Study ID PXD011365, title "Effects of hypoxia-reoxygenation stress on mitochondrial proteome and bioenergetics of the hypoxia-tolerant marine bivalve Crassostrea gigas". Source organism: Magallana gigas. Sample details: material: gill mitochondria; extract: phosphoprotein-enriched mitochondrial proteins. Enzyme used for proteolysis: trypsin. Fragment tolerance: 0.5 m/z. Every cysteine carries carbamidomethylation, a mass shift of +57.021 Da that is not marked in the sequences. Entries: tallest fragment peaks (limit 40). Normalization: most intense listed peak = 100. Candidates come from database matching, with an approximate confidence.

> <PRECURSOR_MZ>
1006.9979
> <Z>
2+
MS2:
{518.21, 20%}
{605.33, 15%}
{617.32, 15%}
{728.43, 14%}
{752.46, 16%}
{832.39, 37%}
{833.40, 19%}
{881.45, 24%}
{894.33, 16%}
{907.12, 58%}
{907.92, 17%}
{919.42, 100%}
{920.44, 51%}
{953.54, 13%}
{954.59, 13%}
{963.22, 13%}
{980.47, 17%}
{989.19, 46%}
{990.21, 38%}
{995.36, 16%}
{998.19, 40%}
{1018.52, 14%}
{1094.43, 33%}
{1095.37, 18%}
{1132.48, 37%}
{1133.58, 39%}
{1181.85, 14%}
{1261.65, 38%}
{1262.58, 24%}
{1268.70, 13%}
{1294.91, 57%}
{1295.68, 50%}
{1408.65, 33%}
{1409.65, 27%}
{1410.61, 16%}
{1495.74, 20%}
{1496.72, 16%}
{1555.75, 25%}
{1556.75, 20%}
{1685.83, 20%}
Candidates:
* SLKEFFENVSSQVNEQK 0.99
Modifications: none
Molecular formula: C88H137N23O31
Calculated monoisotopic mass: 2011.9851 Da
Precursor error: -1.9 ppm
Explained intensity: 68%
Observed mass: 2011.981 Da
Residues the ladder does not order: S1-L2, K3-E4, N14-K17
Identified fragments:
mz,ion
518.21,y4
605.33,b5
617.32,y5
728.43,y6-NH3
752.46,b6
832.39,y7
833.40,y7 13C
881.45,b7
907.12,y15++
919.42,y8
920.44,y8 13C
954.59,y16-H2O++
995.36,b8
998.19,precursor-H2O++
1018.52,y9
1094.43,b9
1095.37,b9 13C
1132.48,y10
1261.65,y11
1262.58,y11 13C
1268.70,b11
1408.65,y12
1409.65,y12 13C
1495.74,b13
1496.72,b13 13C
1555.75,y13
1556.75,y13 13C